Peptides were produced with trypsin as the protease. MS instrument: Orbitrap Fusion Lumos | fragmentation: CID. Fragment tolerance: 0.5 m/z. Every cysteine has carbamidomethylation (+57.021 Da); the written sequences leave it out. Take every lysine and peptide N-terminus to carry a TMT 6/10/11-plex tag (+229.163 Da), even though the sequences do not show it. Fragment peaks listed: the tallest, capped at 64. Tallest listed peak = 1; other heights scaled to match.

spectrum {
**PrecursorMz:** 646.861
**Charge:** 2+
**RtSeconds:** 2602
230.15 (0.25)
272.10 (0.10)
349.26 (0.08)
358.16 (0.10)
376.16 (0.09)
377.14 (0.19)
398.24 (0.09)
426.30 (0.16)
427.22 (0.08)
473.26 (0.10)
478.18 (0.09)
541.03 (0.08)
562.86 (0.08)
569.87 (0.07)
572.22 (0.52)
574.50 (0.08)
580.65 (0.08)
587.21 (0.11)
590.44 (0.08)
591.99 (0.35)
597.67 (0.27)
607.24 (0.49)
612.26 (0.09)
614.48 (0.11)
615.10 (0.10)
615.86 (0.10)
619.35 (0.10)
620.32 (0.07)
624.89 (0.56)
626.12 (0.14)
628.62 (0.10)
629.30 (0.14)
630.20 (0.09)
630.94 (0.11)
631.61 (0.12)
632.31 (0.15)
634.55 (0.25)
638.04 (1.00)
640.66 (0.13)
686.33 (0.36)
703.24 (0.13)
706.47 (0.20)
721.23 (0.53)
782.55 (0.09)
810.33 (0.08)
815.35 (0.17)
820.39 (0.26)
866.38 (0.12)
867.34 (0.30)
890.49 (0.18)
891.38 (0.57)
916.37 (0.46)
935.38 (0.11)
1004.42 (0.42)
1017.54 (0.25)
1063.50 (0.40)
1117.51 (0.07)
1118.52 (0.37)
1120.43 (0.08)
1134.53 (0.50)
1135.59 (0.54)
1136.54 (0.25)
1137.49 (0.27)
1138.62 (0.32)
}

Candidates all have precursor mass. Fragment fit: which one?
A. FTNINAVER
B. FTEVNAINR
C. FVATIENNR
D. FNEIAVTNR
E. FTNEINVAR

Chosen: B (FTEVNAINR). Counting the matched b and y ions gives 7 for A, 13 for B, 5 for C, 5 for D and 9 for E.

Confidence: 0.99
Peak labels:
* 638.04 = precursor-H2O++
* 891.38 = b6+
* 607.24 = b3+
* 916.37 = y8+
* 1004.42 = b7+
* 1118.52 = b8+
* 686.33 = y6+
* 820.39 = b5+
* 377.14 = b1+
* 815.35 = y7+
* 587.21 = y5+
* 272.10 = y2-NH3+
* 473.26 = y4+
* 478.18 = b2+
* 349.26 = a1+